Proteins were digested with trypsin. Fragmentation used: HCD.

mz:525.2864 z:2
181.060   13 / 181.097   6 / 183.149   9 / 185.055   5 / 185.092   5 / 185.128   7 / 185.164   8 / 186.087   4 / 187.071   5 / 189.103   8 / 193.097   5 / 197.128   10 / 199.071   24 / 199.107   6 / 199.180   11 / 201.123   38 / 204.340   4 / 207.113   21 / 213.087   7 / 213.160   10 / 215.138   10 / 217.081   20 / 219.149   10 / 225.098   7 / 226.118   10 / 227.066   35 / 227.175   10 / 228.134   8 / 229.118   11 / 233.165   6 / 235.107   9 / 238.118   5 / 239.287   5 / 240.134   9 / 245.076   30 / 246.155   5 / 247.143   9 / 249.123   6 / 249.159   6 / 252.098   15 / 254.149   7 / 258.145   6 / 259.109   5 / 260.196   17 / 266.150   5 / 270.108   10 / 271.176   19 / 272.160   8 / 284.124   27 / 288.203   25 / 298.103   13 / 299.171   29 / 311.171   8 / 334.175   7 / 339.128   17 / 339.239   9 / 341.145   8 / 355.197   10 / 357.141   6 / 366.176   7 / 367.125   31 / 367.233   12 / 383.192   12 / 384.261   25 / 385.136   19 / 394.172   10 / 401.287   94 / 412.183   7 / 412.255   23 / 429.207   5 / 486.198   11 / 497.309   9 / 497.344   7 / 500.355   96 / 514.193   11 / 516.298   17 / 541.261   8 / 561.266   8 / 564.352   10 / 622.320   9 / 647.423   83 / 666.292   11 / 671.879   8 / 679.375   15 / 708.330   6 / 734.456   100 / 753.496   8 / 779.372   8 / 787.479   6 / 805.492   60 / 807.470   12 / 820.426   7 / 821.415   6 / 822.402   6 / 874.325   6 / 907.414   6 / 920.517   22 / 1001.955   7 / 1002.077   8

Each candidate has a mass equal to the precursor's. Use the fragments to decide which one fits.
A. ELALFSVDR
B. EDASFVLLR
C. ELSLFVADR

B, EDASFVLLR. How many b and y ions match? 1 for A, 8 for B and 1 for C.

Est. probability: 99%
Labelled peaks:
- y2+, 288.20
- y3+, 401.29
- y4+, 500.36
- y5+, 647.42
- y6+, 734.46
- y7+, 805.49
- y8+, 920.52
- b2+, 245.08
- y2-NH3+, 271.18
- y3-NH3+, 384.26
- y7-H2O+, 787.48
- b2-H2O+, 227.07
- b3-H2O+, 298.10
- b4-H2O+, 385.14
- a2+, 217.08
- int. VL-CO, 185.16
- int. DA, 187.07
- int. LL-CO, 199.18
- int. SF-CO, 207.11
- int. VL, 213.16
- int. FV-CO, 219.15
- int. LL, 227.18
- int. SF, 235.11
- int. FV, 247.14
- int. SFV, 334.18